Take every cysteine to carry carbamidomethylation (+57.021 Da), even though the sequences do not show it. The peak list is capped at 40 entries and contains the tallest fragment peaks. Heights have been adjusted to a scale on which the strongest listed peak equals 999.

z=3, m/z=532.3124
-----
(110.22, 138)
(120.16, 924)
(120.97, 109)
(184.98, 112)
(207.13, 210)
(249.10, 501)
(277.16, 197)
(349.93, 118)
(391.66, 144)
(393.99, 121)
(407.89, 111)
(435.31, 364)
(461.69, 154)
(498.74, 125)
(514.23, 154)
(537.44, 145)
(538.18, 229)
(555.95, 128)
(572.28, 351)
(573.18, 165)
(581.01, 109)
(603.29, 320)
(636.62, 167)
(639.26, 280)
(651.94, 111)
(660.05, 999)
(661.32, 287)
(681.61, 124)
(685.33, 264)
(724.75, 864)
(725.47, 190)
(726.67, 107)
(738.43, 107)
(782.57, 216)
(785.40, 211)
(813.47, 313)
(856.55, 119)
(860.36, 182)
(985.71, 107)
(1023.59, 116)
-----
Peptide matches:
1. FELGRPLPLHFLR | 99%
PTMs: none
Chemical formula: C77H119N21O16
Calculated monoisotopic mass: 1593.9144 Da
Precursor mass error: +0.6 ppm
Matched intensity: 62%
Bond coverage: 7 of 12
Fragment matches: 110.22 is imm(H), 120.16 is imm(F), 249.10 is a2, 277.16 is b2, 391.66 is y6^2+, 435.31 is y3, 572.28 is y4, 573.18 is y4 isotope, 581.01 is b10^2+, 603.29 is b5, 660.05 is y11^2+, 685.33 is y5, 724.75 is y12^2+, 782.57 is y6, 813.47 is b7, 1023.59 is b9

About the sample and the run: Sampled organism(s): Homo sapiens. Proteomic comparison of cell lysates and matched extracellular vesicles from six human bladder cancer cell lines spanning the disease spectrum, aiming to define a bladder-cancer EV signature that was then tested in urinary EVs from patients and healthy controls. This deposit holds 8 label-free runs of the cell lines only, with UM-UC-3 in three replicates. Protein cleavage by trypsin. Fragmentation: HCD; instrument: Orbitrap Eclipse. Expect fragment mass errors of up to 0.5 m/z.